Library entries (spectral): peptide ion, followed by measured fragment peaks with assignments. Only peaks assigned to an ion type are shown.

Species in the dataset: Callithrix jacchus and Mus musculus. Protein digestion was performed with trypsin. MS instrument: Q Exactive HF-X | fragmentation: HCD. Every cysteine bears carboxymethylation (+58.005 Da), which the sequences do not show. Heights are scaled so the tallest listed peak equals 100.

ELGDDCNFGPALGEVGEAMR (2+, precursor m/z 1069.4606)
175.119	14	y1
215.139	9	a2
225.122	7	b2-H2O
243.132	4	b2
286.140	4	int(LGD)
288.082	10	int(GDD)
306.159	7	y2
377.196	16	y3
397.170	7	b4-H2O
506.239	5	y4
512.197	19	b5-H2O
563.259	28	y5
662.327	18	y6
673.210	3	b6-H2O
787.254	4	b7-H2O
788.232	4	b7-NH3
791.369	7	y7
848.391	70	y8
934.318	13	b8-H2O
935.309	8	b8-NH3
961.477	25	y9
992.320	5	b9-NH3
1032.508	7	y10
1129.565	64	y11
1168.571	4	y12-H2O
1186.586	100	y12
1333.648	31	y13
1447.704	11	y14
1608.715	5	y15
Probability: 99%

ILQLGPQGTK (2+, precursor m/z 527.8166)
74.061	8	imm T
84.045	21	imm Q-NH3
84.081	31	imm K-NH3
86.097	100	imm L/I
101.071	25	imm Q
129.102	42	y1-H2O
130.086	10	y1-NH3
147.113	21	y1
199.180	20	a2
227.177	6	b2
305.182	4	y3
519.302	4	precursor-NH3^2
587.314	10	y6
700.400	8	y7
811.444	5	y8-NH3
Probability: 99%